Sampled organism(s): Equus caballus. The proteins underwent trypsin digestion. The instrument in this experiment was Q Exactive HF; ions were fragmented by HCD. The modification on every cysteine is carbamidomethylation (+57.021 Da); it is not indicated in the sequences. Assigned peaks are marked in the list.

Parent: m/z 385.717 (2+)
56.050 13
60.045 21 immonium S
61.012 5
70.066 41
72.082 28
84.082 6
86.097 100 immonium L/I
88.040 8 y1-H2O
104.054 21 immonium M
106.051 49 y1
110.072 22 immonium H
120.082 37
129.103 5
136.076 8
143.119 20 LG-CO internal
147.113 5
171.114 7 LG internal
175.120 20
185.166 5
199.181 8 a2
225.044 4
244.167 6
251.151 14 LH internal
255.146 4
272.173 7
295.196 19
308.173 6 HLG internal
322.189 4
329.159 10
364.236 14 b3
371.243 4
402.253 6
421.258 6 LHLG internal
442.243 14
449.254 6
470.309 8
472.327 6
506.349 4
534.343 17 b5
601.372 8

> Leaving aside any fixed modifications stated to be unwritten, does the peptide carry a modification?
No.

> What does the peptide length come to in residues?
7 amino acid residues.

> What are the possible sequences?
LLHLGMS
Confidence in the match: 85%
Other candidates: none

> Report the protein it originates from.
Sulfide:quinone oxidoreductase, mitochondrial (SQOR, F6Y205), residues 444 to 450 (not unique: other genes encoding it, 1).

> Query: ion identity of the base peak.
m/z 86.097 corresponds to immonium L/I, i.e. the immonium ion of leucine or isoleucine.

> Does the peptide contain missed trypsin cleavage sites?
No missed sites.

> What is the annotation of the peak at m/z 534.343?
At m/z 534.343 the ion is b5, which denotes the first 5 residues (LLHLG), charge 1+.